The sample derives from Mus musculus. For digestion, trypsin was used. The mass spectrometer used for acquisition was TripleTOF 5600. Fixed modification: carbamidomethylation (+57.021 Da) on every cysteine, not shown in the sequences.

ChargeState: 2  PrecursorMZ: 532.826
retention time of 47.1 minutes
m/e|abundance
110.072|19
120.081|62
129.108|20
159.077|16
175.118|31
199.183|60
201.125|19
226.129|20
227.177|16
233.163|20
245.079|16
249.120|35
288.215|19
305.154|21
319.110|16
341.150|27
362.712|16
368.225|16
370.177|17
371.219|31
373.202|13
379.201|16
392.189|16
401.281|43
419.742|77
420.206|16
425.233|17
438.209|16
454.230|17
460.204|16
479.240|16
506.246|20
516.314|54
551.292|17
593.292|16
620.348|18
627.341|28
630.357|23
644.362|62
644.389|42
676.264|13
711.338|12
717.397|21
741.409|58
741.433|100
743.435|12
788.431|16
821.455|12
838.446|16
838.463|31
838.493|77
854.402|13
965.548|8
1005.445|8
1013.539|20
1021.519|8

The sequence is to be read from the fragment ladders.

Precursor record: m/z 532.826 | charge 2+ | neutral mass 1063.637 Da.

y ions read from the C-terminal end; the starting point is water plus a proton (19.018):
y1 175.118: +156.100 = R
y3 401.281: +226.163 = a gap consistent with L/I + L/I
y4 516.314: +115.033 = D
y5 644.362: +128.048 = Q
y6 741.433: +97.071 = P
y7 838.493: +97.060 = P
Beyond the last y ion, up to the whole peptide (MH+): 226.15 = a gap consistent with L/I + L/I

That gives [226.15 Da]PPQD[226.163 Da]R; these steps do not settle the rest.

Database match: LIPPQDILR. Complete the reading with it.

LI accounts for the 226.15 gap (calc. 226.168).
IL accounts for the 226.163 gap (calc. 226.168).
Its calculated mass is 1063.639 Da, and the precursor gives 1063.637.

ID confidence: 99%
Marked peaks:
y1: 175.118
y3: 401.281
y4: 516.314
y5: 644.362
y6: 741.433
y6²⁺: 371.219
y7: 838.493
y7²⁺: 419.742
b2: 227.177
y5-NH3: 627.341
y7-NH3: 821.455
a2: 199.183
int. PQDI: 454.230